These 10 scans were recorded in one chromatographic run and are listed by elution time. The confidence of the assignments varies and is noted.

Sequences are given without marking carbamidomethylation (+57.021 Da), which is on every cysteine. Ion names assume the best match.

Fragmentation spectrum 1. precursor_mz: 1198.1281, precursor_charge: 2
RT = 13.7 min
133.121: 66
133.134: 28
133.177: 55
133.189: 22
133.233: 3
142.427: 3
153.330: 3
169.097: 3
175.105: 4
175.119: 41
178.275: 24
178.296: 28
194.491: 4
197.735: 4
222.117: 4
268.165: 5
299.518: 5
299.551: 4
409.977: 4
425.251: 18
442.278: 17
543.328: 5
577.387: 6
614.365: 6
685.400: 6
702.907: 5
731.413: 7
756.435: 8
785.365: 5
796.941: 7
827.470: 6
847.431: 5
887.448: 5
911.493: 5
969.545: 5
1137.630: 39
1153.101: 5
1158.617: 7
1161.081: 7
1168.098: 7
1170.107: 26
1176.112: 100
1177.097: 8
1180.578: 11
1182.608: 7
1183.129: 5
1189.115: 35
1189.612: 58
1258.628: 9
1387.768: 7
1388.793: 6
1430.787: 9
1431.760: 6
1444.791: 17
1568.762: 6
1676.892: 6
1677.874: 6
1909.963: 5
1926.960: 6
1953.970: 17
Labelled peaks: 169.097 is internal-PA, 175.119 is y_1, 268.165 is internal-PAV, 425.251 is y_4-NH3, 442.278 is y_4, 543.328 is y_5, 614.365 is y_6, 685.400 is y_7, 702.907 is y_15^2, 731.413 is y_16^2, 756.435 is y_8, 785.365 is b_8-H2O, 796.941 is y_17^2, 827.470 is y_9, 847.431 is b_18-NH3^2, 911.493 is y_19^2, 969.545 is y_11, 1137.630 is y_13, 1189.115 is prec-H2O^2, 1189.612 is prec-NH3^2, 1258.628 is b_12, 1387.768 is y_15-NH3, 1444.791 is y_16-NH3, 1568.762 is b_16, 1676.892 is y_18-NH3, 1953.970 is b_21
First choice: VANTSTQTMGPR[Methyl]PAAAAAAATPAVR 90%
Formula: C100H171N33O33S
Share of listed intensity explained: 42%
Backbone bonds with an ion: 13 of 24
Taxon: Mus musculus

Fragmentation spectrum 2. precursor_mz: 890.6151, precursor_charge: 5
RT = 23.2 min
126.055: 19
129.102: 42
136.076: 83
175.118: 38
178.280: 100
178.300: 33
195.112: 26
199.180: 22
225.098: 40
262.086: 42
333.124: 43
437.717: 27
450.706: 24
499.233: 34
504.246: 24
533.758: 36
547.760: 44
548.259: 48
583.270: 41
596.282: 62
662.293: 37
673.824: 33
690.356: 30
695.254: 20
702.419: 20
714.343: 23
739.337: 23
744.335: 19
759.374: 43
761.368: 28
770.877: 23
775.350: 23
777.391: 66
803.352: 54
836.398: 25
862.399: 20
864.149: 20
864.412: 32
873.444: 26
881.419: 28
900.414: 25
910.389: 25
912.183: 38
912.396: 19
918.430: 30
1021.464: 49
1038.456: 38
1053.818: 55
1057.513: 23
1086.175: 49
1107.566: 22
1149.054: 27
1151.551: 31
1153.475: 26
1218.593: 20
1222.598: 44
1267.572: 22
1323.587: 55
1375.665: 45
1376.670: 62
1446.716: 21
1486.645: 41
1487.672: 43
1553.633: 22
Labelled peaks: 136.076 is Imm-Y, 175.118 is y_1, 450.706 is b_8^2, 499.233 is b_9^2, 504.246 is internal-PPPPD, 547.760 is b_10^2, 548.259 is b_10^2 isotope, 596.282 is b_11^2, 662.293 is y_11^2, 695.254 is y_5, 775.350 is a_7, 803.352 is b_7, 900.414 is b_8, 910.389 is y_7, 918.430 is y_24^3, 1021.464 is y_27^3, 1038.456 is y_8, 1053.818 is y_28^3, 1086.175 is y_29^3, 1153.475 is y_9, 1323.587 is y_11, 1486.645 is y_12
First choice: YGPQYGHPPPPPPPPDYGPHADSPVLMVYGLDQSKMNCDR selected as M+2 90%
Formula: C199H288N52O59S3
Share of listed intensity explained: 39%
Backbone bonds with an ion: 15 of 39
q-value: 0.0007
Taxon: Mus musculus

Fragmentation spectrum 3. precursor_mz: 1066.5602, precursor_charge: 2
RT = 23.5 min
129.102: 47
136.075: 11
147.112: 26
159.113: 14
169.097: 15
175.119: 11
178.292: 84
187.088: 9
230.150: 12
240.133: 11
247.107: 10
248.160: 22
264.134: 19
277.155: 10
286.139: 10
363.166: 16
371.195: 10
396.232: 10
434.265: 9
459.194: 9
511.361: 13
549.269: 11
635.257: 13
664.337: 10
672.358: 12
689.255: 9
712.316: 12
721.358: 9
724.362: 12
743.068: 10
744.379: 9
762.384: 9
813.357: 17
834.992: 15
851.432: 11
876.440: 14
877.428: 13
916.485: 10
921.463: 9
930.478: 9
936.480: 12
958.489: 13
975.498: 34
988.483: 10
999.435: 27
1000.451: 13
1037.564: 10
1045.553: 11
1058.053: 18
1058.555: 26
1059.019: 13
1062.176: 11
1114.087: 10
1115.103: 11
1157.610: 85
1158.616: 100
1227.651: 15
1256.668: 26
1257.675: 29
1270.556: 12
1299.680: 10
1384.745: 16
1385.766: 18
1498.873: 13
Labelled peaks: 129.102 is y_1-H2O, 147.112 is y_1, 230.150 is y_2-H2O, 248.160 is y_2, 286.139 is internal-N[Deamidated]GI, 434.265 is y_4, 635.257 is b_6, 744.379 is y_7-H2O, 876.440 is b_8, 975.498 is b_9, 1058.053 is prec-NH3^2, 1058.555 is prec-NH3^2 isotope, 1157.610 is y_11, 1158.616 is y_11 isotope, 1256.668 is b_12, 1257.675 is b_12 isotope
First choice: MMSN[Deamidated]GILKVPAINVNDSVTK 40%

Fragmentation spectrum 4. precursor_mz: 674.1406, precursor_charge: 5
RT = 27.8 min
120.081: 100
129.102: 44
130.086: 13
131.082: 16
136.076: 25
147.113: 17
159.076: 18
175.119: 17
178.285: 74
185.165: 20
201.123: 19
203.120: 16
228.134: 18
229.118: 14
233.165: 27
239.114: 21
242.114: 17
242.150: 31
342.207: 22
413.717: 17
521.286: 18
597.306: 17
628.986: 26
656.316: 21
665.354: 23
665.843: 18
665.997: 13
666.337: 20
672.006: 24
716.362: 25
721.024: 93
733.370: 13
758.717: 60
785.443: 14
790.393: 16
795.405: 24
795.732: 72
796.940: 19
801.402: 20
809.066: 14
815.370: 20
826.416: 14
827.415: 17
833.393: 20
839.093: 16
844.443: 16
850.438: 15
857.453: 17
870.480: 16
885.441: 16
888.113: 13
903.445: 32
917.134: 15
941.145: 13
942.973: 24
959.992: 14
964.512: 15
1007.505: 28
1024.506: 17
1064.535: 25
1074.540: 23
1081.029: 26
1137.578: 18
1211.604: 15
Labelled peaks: 120.081 is Imm-F, 129.102 is y_1-H2O, 130.086 is y_1-NH3, 131.082 is a_2, 147.113 is y_1, 159.076 is b_2, 201.123 is internal-VT, 229.118 is internal-VE, 242.114 is b_3-H2O, 242.150 is internal-LQ, 628.986 is y_16^3, 672.006 is y_17^3, 721.024 is y_18^3, 758.717 is y_19^3, 801.402 is y_20^3, 833.393 is b_9-H2O, 839.093 is y_21^3, 850.438 is y_7, 888.113 is y_22^3, 917.134 is y_23^3, 942.973 is y_16^2, 1007.505 is y_17^2, 1064.535 is b_20-H2O^2, 1081.029 is y_18^2, 1137.578 is y_19^2
First choice: GTTGTQASFLQLFEGDHQKVEQLDKMVTEK selected as M+1 90%
Formula: C146H233N39O50S
Share of listed intensity explained: 46%
Backbone bonds with an ion: 11 of 29
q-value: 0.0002
Taxon: Mus musculus

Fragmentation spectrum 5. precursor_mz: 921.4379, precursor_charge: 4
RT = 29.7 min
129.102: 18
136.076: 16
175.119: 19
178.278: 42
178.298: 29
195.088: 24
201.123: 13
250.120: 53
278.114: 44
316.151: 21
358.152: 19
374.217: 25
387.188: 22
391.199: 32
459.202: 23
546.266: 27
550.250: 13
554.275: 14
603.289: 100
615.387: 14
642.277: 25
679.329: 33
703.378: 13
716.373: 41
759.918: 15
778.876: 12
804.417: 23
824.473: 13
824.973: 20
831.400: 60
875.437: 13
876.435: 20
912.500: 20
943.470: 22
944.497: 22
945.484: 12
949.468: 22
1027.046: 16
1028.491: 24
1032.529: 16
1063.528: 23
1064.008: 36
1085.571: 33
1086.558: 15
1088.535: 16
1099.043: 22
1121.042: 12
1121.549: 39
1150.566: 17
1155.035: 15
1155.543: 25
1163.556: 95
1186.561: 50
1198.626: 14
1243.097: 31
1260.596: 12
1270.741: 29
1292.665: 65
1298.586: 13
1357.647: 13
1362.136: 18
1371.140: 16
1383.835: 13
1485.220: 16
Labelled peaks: 175.119 is y_1, 316.151 is internal-SLD, 374.217 is y_4, 546.266 is y_6, 603.289 is y_7, 679.329 is y_15^2, 716.373 is y_8, 778.876 is b_14^2, 831.400 is y_9, 943.470 is b_8, 944.497 is y_10, 949.468 is b_18^2, 1028.491 is y_22^2, 1064.008 is y_23^2, 1088.535 is y_12, 1099.043 is b_21^2, 1155.035 is b_22-NH3^2, 1155.543 is b_22-NH3^2 isotope, 1163.556 is b_22^2, 1186.561 is y_13-NH3, 1198.626 is b_11, 1260.596 is y_14, 1357.647 is y_15, 1362.136 is y_29-NH3^2
First choice: ADLMDRLQAALDNEAGGRPAMEPGN[Deamidated]GSLDLGGDAAGR 85%
Formula: C149H244N48O57S2
Share of listed intensity explained: 45%
Backbone bonds with an ion: 16 of 36
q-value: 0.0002
Taxon: Mus musculus

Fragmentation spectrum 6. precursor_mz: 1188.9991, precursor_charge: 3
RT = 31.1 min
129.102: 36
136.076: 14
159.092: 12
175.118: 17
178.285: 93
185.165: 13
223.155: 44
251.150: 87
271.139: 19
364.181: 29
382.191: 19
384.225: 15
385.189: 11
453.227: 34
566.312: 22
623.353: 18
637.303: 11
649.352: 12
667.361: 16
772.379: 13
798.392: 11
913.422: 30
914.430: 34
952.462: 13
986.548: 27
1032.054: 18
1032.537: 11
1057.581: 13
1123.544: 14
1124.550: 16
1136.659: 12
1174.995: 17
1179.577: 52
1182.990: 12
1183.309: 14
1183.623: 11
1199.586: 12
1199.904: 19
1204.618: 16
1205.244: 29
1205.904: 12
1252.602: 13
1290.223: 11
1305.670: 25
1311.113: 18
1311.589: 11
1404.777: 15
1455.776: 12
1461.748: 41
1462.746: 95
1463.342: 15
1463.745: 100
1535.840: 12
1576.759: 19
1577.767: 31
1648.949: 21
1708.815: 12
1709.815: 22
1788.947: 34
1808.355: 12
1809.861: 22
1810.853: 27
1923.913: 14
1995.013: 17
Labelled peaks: 129.102 is a_1, 271.139 is b_3, 384.225 is b_4, 623.353 is b_7-H2O, 986.548 is y_9, 1057.581 is y_10, 1182.990 is prec-H2O^3, 1183.309 is prec-NH3^3, 1290.223 is b_26^2, 1404.777 is y_13, 1535.840 is b_16, 1648.949 is b_17, 1788.947 is y_17
First choice: [Carbamyl]-IGGIGTVPVGRVETGVLKPGMVVTFAPVNVTTEVK 35%

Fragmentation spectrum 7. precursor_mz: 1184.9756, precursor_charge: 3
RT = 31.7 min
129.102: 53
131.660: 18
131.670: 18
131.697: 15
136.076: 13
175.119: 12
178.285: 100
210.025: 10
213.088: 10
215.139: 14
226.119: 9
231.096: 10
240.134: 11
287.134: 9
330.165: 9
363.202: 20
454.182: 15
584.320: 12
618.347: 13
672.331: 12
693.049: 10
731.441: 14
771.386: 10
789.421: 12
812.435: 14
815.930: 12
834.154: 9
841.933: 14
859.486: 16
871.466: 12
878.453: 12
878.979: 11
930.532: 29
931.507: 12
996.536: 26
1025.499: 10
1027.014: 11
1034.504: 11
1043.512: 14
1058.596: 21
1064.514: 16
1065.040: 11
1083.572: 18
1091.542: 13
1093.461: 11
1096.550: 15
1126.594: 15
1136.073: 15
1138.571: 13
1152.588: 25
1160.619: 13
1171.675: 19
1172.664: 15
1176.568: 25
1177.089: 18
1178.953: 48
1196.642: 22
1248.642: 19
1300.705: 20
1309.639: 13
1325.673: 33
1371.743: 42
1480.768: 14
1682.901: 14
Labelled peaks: 175.119 is y_1, 287.134 is internal-ASQ, 330.165 is internal-SLE, 363.202 is y_3, 584.320 is b_5, 618.347 is y_6, 731.441 is y_7, 812.435 is b_7, 841.933 is b_16^2, 859.486 is y_8, 878.979 is y_16^2, 930.532 is y_9, 996.536 is b_9, 1027.014 is b_19^2, 1058.596 is y_10, 1083.572 is b_10, 1126.594 is b_21^2, 1171.675 is y_11, 1178.953 is prec-NH3^3, 1196.642 is b_11, 1300.705 is y_12, 1371.743 is y_13, 1682.901 is b_16
First choice: RLEGQVEALSLEASQALQEKAELQAQLAALSTR selected as M+1 99%
Formula: C151H259N45O53
Share of listed intensity explained: 38%
Backbone bonds with an ion: 18 of 32
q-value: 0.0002
Taxon: Mus musculus

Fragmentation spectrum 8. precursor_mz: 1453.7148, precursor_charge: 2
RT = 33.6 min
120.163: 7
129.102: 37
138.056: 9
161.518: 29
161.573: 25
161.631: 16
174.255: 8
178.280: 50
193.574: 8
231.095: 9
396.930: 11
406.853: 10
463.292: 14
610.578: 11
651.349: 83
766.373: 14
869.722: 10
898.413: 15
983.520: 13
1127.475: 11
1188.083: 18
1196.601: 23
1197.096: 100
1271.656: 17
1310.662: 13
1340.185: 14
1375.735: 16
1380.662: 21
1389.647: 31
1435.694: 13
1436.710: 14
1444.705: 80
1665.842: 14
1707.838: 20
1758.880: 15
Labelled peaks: 129.102 is y_1-H2O, 463.292 is y_4, 651.349 is y_6, 766.373 is y_7, 1188.083 is y_23-NH3^2, 1196.601 is y_23^2, 1197.096 is y_23^2 isotope, 1310.662 is b_15, 1444.705 is prec-NH3^2, 1665.842 is b_18
First choice: GGNIGDGGGAADRVINQILTEMDGMSTKK selected as M+1 60%

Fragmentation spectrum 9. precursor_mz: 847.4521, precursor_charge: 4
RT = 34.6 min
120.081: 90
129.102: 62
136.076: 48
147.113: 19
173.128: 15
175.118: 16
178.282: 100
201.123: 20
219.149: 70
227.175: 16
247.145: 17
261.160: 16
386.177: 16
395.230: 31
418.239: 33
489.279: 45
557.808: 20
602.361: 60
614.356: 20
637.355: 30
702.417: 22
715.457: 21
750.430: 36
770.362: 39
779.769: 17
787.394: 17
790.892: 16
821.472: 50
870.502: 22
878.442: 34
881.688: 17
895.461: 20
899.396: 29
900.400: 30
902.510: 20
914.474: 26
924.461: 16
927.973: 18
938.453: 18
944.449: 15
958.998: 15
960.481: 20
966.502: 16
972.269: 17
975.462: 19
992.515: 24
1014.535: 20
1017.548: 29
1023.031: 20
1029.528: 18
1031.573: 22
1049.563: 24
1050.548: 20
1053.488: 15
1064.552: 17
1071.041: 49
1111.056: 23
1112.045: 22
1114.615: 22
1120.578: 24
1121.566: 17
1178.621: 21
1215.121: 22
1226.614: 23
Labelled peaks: 120.081 is Imm-F, 129.102 is y_1-H2O, 136.076 is Imm-Y, 147.113 is y_1, 395.230 is y_3, 557.808 is b_10-H2O^2, 614.356 is b_11-H2O^2, 637.355 is y_5, 702.417 is b_6, 750.430 is y_6, 790.892 is y_13-NH3^2, 821.472 is y_7, 895.461 is y_23^3, 1014.535 is b_9-NH3, 1031.573 is b_9, 1071.041 is y_18^2, 1114.615 is b_10-H2O, 1178.621 is y_10, 1226.614 is b_21^2
First choice: AFIKLESLETLSAEQKQQYEDLALEIFTK selected as M+1 90%
Formula: C154H245N35O50
Share of listed intensity explained: 36%
Backbone bonds with an ion: 10 of 28
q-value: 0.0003
Taxon: Mus musculus

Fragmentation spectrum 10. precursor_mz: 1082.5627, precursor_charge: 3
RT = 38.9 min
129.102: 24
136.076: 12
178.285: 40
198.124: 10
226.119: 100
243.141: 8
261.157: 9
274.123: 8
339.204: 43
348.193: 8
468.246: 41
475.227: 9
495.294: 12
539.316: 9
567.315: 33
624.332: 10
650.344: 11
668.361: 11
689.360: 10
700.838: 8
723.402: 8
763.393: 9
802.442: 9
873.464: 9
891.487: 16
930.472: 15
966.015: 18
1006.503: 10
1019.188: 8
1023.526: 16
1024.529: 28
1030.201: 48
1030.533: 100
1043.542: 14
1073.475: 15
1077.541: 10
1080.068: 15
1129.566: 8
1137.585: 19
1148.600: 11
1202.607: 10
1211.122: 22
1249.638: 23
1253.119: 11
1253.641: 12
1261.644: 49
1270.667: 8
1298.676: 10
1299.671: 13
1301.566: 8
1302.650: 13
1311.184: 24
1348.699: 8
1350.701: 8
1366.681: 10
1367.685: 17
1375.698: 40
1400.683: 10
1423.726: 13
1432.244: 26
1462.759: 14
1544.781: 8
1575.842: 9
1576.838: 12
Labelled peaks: 129.102 is a_2, 198.124 is internal-PQ-CO, 226.119 is internal-PQ, 261.157 is y_2, 339.204 is internal-PQI, 348.193 is internal-VTF, 468.246 is internal-PQIE, 495.294 is b_5, 567.315 is internal-PQIEV, 624.332 is b_6, 668.361 is internal-PQIEVT, 723.402 is b_7, 763.393 is y_7, 873.464 is y_17^2, 891.487 is y_8, 966.015 is y_19^2, 1006.503 is y_9, 1023.526 is y_20^2, 1030.201 is y_29^3, 1030.533 is y_29^3 isotope, 1077.541 is y_10, 1080.068 is y_21^2, 1137.585 is y_22^2, 1148.600 is y_11, 1202.607 is y_23-NH3^2, 1211.122 is y_23^2, 1249.638 is y_12, 1253.119 is y_24-NH3^2, 1261.644 is y_24^2, 1302.650 is y_25-NH3^2, 1311.184 is y_25^2, 1348.699 is y_13, 1366.681 is y_26-H2O^2, 1367.685 is b_13-H2O, 1375.698 is y_26^2, 1423.726 is y_27-NH3^2, 1432.244 is y_27^2, 1462.759 is y_14, 1544.781 is y_29^2, 1575.842 is y_15, 1576.838 is y_15 isotope
First choice: GVPQIEVTFDIDANGILNVTAADKSTGKENK selected as M+1 99%
Formula: C140H230N38O50
Share of listed intensity explained: 76%
Backbone bonds with an ion: 21 of 30
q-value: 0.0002

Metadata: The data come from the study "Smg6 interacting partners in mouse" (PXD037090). Taxonomy: Mus musculus. Experimental condition: material: chromatoid body from testis; genotype: Smg6 germ-cell conditional knockout (Ngn3-Cre); extract: DDX4 immunoprecipitation (chromatoid body isolation). enzyme=trypsin. Spectra were recorded on LTQ Orbitrap Elite using HCD fragmentation.